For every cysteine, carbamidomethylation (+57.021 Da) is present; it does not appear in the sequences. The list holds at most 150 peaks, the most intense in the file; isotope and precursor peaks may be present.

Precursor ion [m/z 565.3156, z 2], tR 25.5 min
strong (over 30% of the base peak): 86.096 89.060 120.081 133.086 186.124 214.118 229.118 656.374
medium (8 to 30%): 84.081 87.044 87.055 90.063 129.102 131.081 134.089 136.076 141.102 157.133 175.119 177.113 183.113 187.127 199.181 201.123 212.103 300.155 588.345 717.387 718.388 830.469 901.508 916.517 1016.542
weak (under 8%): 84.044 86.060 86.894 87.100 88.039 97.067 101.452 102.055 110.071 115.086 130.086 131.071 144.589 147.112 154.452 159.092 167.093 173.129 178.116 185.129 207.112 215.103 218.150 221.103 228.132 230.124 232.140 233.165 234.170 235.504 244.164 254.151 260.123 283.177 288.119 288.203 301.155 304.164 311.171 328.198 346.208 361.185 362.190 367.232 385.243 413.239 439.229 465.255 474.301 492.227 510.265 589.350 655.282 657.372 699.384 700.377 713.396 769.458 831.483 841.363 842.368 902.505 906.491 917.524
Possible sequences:
  LDALENSVIR (very strong, 99%)
Modified residues: none; Chemical formula: C48H84N14O17; Precursor mass error: +2.4 ppm; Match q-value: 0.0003; Measured neutral mass: 1128.617 Da
Peak annotations:
* 86.096 = L/I immonium
* 229.118 = b2
* 717.387 = y6
* 300.155 = b3
* 901.508 = y8
* 588.345 = y5
* 175.119 = y1
* 201.123 = a2
* 718.388 = y6 13C
* 1016.542 = y9
* 830.469 = y7
* 87.055 = N immonium
* 902.505 = y8 13C
* 589.350 = y5 13C
* 102.055 = E immonium
* 301.155 = b3 13C
* 84.044 = E-H2O immonium
* 88.039 = D immonium
* 288.203 = y2
* 474.301 = y4
* 699.384 = y6-H2O
* 413.239 = b4
* 385.243 = a4
* 230.124 = b2 13C

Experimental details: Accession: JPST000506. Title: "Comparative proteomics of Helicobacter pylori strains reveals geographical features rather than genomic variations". Digestion of the proteins employed trypsin.